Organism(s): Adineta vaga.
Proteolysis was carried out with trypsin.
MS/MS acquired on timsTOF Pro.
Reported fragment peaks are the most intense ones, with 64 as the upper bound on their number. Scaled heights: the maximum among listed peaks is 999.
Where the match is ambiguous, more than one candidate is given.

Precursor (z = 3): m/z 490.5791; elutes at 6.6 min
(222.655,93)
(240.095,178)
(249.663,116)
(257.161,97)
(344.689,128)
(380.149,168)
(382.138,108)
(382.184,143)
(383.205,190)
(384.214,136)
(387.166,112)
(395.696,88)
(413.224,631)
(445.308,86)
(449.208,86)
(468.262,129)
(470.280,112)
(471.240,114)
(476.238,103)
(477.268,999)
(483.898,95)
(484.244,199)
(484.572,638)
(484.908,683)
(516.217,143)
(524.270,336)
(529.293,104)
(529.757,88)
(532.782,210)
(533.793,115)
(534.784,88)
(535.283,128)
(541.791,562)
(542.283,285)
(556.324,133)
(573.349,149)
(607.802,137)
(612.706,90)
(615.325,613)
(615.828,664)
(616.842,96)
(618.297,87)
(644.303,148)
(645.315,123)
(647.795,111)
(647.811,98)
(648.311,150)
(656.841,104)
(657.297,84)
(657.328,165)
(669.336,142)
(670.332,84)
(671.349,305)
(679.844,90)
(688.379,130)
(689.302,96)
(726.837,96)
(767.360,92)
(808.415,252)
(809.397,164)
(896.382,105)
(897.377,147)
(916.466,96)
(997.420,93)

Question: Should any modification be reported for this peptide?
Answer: Affirmative: cyclisation to pyroglutamate on the N-terminus.

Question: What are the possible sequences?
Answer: [-17.0265]-QEFEKHDELRR [0.99]

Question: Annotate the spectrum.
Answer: 222.655 = y3^2; 573.349 = y4; 688.379 = y5; 344.689 = y5^2; 413.224 = y6^2; 477.268 = y7^2; 541.791 = y8^2; 615.325 = y9^2; 679.844 = y10^2; 897.377 = b7; 648.311 = b10^2; 556.324 = y4-17; 671.349 = y5-17; 808.415 = y6-17; 468.262 = y7-18^2; 532.782 = y8-18^2; 484.572 = precursor-18^3; 484.908 = precursor-17^3; 382.138 = internal HDE; 615.828 = y9^2 M+1

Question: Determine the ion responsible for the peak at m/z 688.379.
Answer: At m/z 688.379 the ion is y5, which denotes the last 5 residues (DELRR), charge 1+.

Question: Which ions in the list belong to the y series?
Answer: y3, y4, y5, y6, y7, y8, y9 and y10.

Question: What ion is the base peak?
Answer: m/z 477.268 is identified as y7^2, representing the last 7 residues (KHDELRR), charge 2+.

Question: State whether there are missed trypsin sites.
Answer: Missed cleavage count: 2; located after K5 and R10.